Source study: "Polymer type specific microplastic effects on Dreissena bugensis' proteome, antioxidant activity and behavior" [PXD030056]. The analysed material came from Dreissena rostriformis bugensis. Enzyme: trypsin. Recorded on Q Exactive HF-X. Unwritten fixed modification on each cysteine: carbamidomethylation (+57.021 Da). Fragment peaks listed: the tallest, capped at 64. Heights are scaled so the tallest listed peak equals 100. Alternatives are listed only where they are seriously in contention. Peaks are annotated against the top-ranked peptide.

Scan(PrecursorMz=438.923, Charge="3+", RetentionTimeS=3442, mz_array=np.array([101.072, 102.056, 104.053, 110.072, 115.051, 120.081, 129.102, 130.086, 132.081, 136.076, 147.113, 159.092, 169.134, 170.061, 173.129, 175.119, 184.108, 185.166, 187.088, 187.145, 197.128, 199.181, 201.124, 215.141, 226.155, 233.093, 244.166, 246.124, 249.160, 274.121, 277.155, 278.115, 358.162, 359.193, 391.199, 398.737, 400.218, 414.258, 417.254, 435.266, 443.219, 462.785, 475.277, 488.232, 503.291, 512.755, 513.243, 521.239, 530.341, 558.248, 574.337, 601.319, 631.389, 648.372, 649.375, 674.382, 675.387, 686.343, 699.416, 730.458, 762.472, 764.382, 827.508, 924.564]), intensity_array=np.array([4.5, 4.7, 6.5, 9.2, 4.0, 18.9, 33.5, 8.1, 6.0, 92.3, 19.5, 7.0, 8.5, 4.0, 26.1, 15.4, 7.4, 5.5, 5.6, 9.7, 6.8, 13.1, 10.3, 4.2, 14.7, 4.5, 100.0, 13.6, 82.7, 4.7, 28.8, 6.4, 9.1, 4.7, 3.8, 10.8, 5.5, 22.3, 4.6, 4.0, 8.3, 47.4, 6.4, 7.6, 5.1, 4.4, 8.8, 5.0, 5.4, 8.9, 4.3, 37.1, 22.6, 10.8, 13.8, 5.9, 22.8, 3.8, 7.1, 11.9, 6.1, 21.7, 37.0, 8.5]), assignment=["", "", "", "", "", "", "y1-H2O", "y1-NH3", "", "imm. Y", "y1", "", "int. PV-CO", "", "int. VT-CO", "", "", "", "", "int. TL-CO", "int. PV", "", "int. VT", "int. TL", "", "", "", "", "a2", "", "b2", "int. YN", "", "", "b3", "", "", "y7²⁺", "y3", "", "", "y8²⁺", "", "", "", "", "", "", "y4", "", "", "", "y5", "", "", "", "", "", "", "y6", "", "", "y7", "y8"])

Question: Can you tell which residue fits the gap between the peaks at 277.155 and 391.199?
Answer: Observed 114.044, residue mass 114.043, matched to asparagine (N).

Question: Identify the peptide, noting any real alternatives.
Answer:
  IYNPPVTLNRK (prob. 0.99)
Probable second peptide in the scan: LYLEDPK, charge 2, m/z 439.24; its peaks: 244.166: y2 | 359.193: y3 | 488.232: y4 | 601.319: y5 | 764.382: y6